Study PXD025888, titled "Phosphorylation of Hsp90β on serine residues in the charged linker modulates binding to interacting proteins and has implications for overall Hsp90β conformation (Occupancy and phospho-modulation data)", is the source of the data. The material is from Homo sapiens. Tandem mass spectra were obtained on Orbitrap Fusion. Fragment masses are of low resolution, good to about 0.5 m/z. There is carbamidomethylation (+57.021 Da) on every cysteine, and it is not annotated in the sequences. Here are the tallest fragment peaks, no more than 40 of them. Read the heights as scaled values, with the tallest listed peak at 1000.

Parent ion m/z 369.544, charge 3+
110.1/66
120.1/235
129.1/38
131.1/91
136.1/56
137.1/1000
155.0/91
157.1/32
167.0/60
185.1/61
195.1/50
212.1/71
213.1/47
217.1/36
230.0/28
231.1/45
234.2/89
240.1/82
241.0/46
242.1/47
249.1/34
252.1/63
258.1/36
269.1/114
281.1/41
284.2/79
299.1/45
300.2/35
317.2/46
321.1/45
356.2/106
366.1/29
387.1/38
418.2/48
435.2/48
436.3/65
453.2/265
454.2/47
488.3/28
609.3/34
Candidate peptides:
  IQEFK[+8.0142]PSNK[+8.0142]: 0.99
Formula: C37[13C]12H79N9[15N]4O15; Explained intensity: 56%; Protein match: Ubiquitin-like modifier-activating enzyme 6 (UBA6, A0AVT1); Taxon: Homo sapiens
Matched peaks: y1 155.0, y2 269.1, y3 356.2, y4 453.2, b2 242.1, y1-H2O 137.1, y2-NH3 252.1, immonium F 120.1, y4 13C 454.2